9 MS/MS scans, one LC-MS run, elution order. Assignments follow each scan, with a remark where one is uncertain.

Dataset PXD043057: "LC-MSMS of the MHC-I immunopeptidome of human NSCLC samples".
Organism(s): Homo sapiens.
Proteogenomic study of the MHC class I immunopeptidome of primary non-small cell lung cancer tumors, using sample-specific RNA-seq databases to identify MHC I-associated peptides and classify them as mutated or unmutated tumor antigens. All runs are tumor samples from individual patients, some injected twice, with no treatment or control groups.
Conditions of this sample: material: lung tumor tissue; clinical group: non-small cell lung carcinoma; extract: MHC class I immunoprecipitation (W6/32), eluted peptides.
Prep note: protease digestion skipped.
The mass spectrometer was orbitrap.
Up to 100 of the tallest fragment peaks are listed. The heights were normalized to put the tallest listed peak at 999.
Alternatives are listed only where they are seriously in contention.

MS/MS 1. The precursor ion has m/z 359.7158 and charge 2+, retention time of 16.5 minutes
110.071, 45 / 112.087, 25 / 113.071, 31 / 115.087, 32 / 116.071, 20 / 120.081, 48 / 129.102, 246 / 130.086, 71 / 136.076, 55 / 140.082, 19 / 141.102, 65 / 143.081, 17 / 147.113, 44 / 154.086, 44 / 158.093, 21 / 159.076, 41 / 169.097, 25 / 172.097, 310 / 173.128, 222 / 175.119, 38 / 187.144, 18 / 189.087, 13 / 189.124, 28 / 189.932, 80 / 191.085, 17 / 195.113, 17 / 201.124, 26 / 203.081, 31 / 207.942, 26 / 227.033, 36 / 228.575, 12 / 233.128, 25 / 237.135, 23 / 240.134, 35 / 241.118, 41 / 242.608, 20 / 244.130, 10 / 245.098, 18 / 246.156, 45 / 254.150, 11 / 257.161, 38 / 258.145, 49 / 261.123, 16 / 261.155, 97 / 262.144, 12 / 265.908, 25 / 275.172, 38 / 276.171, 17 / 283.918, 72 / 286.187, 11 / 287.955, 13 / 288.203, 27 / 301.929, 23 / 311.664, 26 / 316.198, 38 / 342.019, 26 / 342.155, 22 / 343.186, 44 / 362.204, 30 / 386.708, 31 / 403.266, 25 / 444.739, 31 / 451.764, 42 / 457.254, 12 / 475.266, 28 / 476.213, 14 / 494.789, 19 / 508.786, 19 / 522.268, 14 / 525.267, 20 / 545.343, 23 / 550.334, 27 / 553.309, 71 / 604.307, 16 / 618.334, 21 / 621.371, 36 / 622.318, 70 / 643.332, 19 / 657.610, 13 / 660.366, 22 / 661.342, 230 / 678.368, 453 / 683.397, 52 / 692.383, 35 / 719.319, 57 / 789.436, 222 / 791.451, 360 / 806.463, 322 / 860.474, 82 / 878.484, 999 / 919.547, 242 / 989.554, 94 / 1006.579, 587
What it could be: none found

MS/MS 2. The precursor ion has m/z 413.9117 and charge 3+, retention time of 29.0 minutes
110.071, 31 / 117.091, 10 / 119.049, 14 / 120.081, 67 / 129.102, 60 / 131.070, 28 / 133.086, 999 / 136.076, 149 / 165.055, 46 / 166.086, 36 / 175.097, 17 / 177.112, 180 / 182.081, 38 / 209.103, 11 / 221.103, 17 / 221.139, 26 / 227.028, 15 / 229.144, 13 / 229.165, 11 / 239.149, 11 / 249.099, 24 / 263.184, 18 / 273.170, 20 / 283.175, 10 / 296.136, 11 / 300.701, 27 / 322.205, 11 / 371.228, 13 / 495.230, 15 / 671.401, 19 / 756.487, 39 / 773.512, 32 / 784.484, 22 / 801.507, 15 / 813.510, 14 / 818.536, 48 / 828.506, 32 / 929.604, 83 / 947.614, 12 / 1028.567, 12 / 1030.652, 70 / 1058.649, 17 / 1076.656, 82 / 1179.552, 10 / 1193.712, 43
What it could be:
* VLRRYIKEY, fairly high
Interpreted peaks:
136.076	Imm-Y
182.081	y1
263.184	b4^2
671.401	b5-17
773.512	a6
784.484	b6-17
801.507	b6
929.604	b7
1030.652	a8
1058.649	b8

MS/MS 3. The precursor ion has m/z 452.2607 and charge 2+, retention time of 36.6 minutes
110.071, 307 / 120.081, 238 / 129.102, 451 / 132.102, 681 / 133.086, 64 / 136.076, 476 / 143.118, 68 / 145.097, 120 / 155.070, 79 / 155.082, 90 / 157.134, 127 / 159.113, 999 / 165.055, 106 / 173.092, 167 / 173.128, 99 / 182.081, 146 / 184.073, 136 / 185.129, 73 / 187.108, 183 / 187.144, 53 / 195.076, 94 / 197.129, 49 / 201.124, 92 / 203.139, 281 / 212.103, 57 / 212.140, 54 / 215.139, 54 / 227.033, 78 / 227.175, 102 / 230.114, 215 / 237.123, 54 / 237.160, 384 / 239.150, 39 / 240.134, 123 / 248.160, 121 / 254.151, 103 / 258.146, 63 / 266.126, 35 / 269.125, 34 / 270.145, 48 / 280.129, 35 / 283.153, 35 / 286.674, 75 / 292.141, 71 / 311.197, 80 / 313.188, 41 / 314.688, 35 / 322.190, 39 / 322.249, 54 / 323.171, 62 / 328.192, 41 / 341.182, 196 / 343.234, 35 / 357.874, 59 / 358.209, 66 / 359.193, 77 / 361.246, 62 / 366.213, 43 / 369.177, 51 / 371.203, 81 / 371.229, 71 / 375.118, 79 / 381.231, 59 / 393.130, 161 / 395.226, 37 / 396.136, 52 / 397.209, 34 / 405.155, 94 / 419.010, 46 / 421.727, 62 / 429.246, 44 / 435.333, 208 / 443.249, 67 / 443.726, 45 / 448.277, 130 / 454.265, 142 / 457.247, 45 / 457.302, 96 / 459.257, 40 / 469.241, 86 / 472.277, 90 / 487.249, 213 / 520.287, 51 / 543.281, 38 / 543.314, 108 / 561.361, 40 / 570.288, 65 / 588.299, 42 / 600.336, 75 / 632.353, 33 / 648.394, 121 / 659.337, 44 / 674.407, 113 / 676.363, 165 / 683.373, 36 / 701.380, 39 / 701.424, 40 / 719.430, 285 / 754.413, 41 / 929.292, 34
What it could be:
* TQKEITAL, fairly high
Interpreted peaks:
132.102	y1
185.129	y2-18
203.139	y2
212.103	b2-18
230.114	b2
341.182	b3-17
358.209	b3
459.257	a4
469.241	b4-18
487.249	b4
600.336	b5
674.407	y6
683.373	b6-18
701.380	b6
754.413	b7-18

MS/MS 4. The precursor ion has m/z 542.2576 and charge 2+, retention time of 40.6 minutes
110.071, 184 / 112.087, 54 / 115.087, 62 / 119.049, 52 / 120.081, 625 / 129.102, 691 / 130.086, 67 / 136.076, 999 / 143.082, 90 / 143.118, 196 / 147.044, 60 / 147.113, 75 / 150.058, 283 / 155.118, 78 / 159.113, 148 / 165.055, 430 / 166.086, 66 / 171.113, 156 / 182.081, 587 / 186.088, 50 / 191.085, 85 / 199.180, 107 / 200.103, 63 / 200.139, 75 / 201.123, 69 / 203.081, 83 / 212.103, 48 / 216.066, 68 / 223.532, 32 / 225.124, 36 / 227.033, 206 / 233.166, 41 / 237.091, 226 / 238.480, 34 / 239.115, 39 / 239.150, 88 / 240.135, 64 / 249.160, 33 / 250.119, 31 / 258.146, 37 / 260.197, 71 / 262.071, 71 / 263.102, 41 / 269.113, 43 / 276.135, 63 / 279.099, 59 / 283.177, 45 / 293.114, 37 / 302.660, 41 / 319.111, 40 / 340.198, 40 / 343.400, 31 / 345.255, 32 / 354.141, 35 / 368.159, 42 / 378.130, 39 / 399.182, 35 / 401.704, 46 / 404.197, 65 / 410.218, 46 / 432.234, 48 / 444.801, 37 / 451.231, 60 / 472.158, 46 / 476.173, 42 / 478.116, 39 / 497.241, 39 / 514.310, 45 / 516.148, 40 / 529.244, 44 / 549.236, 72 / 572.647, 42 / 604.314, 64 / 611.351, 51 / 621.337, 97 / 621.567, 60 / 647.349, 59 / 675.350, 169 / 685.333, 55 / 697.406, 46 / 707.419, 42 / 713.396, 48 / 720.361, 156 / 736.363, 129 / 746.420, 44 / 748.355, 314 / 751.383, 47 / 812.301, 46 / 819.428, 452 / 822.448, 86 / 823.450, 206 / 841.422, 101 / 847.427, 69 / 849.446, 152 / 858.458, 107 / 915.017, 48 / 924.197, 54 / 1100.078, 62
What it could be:
* FQRMQGVSM, low
Interpreted peaks:
112.087	Imm-R-17
120.081	Imm-F
150.058	y1
237.091	y2
276.135	b2
432.234	b3
720.361	a6
748.355	b6
819.428	a7
847.427	b7

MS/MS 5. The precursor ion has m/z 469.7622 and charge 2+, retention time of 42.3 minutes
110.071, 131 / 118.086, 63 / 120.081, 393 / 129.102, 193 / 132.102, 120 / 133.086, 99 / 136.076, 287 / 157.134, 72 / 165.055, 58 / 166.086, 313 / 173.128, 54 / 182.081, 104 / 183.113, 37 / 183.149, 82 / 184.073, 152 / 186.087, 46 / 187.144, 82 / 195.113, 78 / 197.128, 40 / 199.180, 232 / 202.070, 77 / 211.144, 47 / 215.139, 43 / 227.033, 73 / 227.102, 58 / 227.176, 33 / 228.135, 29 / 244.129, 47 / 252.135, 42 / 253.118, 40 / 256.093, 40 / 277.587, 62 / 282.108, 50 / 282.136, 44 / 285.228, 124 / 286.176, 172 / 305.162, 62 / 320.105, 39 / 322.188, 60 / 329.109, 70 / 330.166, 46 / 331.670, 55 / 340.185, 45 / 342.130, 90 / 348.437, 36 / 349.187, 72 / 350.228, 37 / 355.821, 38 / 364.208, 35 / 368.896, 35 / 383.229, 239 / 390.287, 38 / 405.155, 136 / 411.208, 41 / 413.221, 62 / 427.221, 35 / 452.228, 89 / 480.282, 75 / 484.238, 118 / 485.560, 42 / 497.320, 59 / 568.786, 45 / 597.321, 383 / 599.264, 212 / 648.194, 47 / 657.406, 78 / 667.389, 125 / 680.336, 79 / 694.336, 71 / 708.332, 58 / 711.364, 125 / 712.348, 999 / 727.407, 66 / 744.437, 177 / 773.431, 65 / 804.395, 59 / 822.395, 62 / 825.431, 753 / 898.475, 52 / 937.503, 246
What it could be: none found

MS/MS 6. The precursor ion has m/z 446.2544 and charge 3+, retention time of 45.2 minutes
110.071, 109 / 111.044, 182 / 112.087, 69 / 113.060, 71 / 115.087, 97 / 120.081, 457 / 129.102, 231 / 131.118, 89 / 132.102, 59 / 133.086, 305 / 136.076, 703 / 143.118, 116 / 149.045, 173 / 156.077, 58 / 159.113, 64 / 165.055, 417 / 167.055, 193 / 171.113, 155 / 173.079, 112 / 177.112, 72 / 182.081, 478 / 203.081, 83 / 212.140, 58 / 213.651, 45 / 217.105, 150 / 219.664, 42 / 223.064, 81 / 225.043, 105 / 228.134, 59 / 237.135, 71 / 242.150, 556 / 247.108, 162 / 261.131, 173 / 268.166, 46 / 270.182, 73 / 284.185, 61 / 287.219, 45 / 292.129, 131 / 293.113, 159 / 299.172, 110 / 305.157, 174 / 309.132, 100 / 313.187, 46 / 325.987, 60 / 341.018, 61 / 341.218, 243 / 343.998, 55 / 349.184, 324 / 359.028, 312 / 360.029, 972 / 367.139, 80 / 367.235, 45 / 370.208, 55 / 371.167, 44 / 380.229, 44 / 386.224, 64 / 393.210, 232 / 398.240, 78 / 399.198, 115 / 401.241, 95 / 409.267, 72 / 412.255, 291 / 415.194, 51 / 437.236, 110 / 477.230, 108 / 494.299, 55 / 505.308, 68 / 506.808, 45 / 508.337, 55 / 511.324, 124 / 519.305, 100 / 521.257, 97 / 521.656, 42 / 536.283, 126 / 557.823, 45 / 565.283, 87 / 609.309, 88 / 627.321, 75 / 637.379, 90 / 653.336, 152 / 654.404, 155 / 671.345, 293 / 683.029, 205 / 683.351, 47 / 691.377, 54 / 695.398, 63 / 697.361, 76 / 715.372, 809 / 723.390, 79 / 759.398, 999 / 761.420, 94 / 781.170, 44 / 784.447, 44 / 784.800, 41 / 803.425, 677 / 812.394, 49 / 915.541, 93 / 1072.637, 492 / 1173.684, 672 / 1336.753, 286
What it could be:
* RLRVEFPRTY, fairly high
Interpreted peaks:
112.087	Imm-R-17
120.081	Imm-F
136.076	Imm-Y
182.081	y1
213.651	b3^2
401.241	b6^2
409.267	b3-17
508.337	b4-17
519.305	b8-17^2
536.283	y4
637.379	b5-17
654.404	b5
683.351	y5
784.447	b6-17
812.394	y6
1336.753	precursor

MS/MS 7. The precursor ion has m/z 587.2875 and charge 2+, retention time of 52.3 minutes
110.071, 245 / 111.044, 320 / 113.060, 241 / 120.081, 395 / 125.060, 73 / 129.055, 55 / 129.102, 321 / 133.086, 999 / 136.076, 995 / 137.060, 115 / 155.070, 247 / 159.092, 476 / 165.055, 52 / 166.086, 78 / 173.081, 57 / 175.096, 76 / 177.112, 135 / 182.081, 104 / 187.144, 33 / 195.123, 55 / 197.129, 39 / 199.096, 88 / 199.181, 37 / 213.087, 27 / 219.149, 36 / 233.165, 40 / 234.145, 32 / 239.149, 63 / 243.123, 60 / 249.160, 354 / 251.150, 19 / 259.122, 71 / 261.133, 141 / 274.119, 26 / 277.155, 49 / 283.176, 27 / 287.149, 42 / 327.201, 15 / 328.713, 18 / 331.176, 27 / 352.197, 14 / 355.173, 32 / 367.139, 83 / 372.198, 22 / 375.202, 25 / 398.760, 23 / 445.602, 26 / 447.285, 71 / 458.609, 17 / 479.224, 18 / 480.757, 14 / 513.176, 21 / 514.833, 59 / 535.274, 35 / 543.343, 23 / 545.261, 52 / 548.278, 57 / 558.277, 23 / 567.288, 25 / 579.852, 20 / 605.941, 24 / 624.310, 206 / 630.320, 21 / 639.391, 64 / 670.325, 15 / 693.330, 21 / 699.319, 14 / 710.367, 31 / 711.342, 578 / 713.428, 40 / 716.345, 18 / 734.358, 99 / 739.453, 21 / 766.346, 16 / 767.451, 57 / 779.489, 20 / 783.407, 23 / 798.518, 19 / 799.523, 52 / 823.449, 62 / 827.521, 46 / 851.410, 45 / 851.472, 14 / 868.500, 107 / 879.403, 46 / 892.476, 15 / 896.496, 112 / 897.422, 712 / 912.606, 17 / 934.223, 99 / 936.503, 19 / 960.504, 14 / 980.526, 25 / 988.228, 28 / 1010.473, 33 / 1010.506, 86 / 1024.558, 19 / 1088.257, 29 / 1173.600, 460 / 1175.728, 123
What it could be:
* YLWSGARASY, high
Interpreted peaks:
136.076	Imm-Y
159.092	Imm-W
182.081	y1
249.160	a2
277.155	b2
372.198	int(SGAR)
479.224	y4-17
567.288	y5
624.310	y6
693.330	y7-18
711.342	y7
879.403	y8-18
897.422	y8
1010.506	y9

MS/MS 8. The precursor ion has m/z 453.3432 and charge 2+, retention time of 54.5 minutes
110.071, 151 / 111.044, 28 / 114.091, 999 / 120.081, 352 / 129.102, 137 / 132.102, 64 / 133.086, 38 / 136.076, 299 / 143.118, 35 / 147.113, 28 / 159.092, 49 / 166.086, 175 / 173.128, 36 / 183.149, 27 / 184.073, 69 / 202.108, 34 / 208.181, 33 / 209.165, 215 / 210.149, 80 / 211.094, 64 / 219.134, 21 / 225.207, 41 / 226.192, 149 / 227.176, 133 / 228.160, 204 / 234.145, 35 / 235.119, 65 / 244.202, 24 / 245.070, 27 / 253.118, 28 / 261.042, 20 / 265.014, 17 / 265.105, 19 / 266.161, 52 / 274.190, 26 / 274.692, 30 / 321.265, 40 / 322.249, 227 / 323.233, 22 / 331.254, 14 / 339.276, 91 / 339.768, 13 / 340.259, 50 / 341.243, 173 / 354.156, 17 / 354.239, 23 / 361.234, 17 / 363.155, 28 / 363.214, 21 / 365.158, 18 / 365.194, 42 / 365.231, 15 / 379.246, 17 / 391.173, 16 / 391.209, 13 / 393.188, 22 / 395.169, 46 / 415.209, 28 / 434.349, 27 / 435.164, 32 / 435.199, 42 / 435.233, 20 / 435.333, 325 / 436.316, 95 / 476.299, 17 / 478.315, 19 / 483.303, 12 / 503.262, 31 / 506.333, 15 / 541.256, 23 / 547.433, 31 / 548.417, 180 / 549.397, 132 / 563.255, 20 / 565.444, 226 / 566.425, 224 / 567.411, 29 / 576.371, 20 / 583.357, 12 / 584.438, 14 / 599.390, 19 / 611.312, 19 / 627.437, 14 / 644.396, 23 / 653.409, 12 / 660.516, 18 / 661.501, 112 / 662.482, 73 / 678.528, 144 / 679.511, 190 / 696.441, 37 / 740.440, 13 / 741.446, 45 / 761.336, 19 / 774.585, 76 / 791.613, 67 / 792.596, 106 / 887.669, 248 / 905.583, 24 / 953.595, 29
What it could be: not identified

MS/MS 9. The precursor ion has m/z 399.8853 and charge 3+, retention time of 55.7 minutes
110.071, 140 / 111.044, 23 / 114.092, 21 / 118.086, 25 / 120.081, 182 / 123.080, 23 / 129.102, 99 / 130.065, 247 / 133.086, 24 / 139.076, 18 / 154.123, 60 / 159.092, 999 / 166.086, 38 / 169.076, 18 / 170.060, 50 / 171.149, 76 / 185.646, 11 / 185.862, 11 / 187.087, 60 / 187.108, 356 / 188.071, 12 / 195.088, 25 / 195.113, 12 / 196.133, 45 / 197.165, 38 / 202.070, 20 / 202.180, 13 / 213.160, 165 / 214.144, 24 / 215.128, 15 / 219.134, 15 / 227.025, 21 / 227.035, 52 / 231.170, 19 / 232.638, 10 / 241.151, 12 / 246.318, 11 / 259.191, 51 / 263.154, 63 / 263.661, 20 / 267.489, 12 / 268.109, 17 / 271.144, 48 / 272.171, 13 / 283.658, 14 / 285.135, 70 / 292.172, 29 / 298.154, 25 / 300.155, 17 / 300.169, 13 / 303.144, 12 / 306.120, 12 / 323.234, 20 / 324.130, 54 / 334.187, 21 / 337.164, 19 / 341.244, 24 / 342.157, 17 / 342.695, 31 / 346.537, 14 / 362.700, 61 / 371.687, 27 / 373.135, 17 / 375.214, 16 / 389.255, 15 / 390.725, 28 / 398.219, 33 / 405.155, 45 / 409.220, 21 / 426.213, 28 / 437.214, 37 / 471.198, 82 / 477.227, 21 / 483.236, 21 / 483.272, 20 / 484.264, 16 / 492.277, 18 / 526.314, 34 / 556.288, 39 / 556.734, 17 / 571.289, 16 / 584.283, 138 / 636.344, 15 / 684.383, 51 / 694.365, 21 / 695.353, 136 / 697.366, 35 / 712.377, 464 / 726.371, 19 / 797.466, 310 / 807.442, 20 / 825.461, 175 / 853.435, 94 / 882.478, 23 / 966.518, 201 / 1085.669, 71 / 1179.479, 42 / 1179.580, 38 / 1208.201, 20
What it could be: none found